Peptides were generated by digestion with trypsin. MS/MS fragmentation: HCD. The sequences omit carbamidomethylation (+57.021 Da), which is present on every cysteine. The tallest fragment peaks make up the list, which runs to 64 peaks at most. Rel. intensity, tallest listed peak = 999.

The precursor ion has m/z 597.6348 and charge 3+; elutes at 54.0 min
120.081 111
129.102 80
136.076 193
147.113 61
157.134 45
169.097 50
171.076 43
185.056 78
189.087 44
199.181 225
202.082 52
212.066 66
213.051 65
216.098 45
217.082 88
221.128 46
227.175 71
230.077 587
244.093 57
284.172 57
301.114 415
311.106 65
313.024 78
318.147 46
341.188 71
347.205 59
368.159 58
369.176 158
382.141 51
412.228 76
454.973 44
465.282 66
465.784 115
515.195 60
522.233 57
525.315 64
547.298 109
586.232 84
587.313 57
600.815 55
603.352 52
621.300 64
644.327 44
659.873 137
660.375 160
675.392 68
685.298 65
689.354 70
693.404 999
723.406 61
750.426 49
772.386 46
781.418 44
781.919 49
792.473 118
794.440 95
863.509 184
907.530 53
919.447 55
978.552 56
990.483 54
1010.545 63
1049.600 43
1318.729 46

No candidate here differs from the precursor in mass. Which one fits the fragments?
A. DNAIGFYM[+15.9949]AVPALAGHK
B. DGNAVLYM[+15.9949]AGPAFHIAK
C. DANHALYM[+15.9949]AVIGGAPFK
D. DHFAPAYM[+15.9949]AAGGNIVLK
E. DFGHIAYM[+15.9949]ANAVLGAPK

DNAIGFYM[+15.9949]AVPALAGHK, candidate A. Matched b and y ion counts: 14 for A, 1 for B, 2 for C, 1 for D and 1 for E.

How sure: secure, 99%
Identified fragments:
693.404 y(7)
230.077 b(2)
301.114 b(3)
136.076 Y immonium
863.509 y(9)
792.473 y(8)
120.081 F immonium
547.298 internal PALAGH
129.102 y(1)-H2O
412.228 y(4)
689.354 y(13)++
212.066 b(2)-H2O
213.051 b(2)-NH3
311.106 internal YM[+15.9949]
525.315 y(5)
1010.545 y(10)
147.113 y(1)
515.195 internal GFYM[+15.9949]
347.205 y(7)++
368.159 internal GFY
284.172 y(2)
587.313 y(11)++
202.082 a(2)
382.141 internal YM[+15.9949]A
169.097 internal PA
781.919 y(15)++ M+1
318.147 internal M[+15.9949]AV
781.418 y(15)++